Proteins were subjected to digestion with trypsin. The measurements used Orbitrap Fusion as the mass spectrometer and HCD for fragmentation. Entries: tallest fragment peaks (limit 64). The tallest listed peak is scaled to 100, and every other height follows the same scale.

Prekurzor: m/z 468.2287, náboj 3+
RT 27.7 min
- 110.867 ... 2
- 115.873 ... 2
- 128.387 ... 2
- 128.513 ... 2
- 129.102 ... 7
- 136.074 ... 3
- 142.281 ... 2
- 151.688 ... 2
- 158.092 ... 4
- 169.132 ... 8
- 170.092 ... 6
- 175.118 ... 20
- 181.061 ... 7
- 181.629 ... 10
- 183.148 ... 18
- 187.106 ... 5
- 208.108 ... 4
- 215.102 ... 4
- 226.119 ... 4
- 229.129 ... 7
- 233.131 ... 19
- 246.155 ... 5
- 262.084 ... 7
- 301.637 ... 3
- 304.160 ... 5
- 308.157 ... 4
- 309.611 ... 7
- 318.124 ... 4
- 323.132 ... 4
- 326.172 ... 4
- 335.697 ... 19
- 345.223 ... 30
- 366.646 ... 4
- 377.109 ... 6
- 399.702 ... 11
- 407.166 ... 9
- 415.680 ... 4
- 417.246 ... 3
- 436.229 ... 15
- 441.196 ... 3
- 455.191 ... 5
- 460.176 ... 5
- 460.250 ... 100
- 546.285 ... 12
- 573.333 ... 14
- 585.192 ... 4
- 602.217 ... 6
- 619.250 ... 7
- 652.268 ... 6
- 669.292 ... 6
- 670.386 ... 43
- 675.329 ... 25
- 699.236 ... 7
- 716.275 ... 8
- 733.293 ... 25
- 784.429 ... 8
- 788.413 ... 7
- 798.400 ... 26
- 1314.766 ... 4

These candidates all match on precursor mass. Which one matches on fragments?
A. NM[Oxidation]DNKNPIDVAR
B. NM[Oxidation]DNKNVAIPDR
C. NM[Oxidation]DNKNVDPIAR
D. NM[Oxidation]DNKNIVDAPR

Select A (NM[Oxidation]DNKNPIDVAR). Matched b and y ions: 13 for A, 8 for B, 9 for C and 8 for D.

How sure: firm
What each peak is:
  158.09 y1-NH3
  175.12 y1
  187.11 internal-DV-CO
  215.10 internal-DV
  229.13 y2-NH3
  246.16 y2
  262.08 b2
  326.17 internal-PID
  335.70 y6^2+
  345.22 y3
  377.11 b3
  407.17 b7-NH3^2+
  415.68 b7^2+
  460.25 y4
  573.33 y5
  602.22 b5-NH3
  619.25 b5
  669.29 b6-CH4SO
  670.39 y6
  716.28 b6-NH3
  733.29 b6
  784.43 y7